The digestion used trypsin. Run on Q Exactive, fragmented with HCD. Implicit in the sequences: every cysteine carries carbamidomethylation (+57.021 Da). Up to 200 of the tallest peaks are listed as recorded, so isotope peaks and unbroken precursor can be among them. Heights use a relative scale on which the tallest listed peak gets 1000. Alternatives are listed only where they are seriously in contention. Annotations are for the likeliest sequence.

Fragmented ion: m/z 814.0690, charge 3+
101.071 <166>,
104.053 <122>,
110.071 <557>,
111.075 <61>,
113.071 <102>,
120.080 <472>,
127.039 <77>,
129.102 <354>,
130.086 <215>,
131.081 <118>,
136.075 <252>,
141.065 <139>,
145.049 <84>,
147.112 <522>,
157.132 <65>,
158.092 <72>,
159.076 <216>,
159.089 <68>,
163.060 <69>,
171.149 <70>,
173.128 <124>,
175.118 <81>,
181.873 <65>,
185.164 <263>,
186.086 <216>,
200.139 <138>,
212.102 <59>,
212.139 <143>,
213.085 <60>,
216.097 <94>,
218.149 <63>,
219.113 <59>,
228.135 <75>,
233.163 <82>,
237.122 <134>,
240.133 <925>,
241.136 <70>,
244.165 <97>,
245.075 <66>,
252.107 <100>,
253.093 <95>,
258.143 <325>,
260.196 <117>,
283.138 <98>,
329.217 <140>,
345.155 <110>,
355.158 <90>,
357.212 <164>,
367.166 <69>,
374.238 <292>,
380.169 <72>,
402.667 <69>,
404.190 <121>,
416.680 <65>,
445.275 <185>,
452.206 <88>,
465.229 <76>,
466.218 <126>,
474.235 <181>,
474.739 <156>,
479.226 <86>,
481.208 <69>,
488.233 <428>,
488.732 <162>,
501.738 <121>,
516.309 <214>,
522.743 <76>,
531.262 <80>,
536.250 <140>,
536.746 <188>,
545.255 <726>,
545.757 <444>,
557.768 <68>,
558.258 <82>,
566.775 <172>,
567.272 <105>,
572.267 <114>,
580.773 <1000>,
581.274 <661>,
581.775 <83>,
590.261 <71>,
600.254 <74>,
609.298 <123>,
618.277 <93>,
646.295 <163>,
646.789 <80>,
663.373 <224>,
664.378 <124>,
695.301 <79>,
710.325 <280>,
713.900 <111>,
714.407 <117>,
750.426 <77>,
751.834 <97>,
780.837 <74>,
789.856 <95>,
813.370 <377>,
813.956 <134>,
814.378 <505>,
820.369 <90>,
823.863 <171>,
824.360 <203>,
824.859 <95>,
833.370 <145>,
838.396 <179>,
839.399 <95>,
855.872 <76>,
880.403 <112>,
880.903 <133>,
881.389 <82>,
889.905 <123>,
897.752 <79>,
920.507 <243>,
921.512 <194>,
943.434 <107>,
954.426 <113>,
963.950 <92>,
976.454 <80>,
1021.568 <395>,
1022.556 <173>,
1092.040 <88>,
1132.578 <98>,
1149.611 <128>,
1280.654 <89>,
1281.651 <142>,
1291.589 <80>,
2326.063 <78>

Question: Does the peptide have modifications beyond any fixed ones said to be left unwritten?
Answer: No, none to report.

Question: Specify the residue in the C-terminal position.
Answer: Lysine, i.e. K.

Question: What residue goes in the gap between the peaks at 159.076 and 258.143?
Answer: The two peaks differ by 99.067; this matches valine (V), residue mass 99.068.

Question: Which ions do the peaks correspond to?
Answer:
147.11  y1+ +K
260.20  y2+ +I
374.24  y3+ +N
445.28  y4+ +A
516.31  y5+ +A
663.37  y6+ +F
920.51  y9+ +GSI
1021.57  y10+ +T
1149.61  y11+ +Q
1280.65  y12+ +M
1092.04  y21++
159.08  b2+ +GT
258.14  b3+ +V
357.21  b4+ +V
609.30  b6+ +DH
838.40  b9+ +TGA
488.23  b10++ +H
545.26  b11++ +N
580.77  b12++ +A
1291.59  b13+ +M
646.30  b13++
710.33  b14++ +Q
129.10  y1-H2O+
130.09  y1-NH3+
1132.58  y11-NH3+
976.45  y19-NH3++
141.07  b2-H2O+
240.13  b3-H2O+
479.23  b10-H2O++
536.25  b11-H2O++
536.75  b11-NH3++
572.27  b12-NH3++
751.83  b15-H2O++
780.84  b16-NH3++
823.86  b17-H2O++
824.36  b17-NH3++
880.40  b18-H2O++
880.90  b18-NH3++
954.43  b19-NH3++
131.08  a2+
329.22  a4+
158.09  int. NA-CO
186.09  int. NA
200.14  int. NI-CO
219.11  int. FA
228.14  int. NI
252.11  int. HN
253.09  int. DH
380.17  int. GAHN
404.19  int. FAAN
101.07  imm. Q
104.05  imm. M
110.07  imm. H
120.08  imm. F
111.08  imm. H M+1
241.14  b3-H2O+ M+1
488.73  b10++ M+1
545.76  b11++ M+1
581.27  b12++ M+1
581.78  b12++ M+2
664.38  y6+ M+1
824.86  b17-NH3++ M+1
839.40  b9+ M+1
921.51  y9+ M+1

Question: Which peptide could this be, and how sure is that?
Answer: GTVVDHTGAHNAMQTGSIFAANIK
Estimated confidence: 99%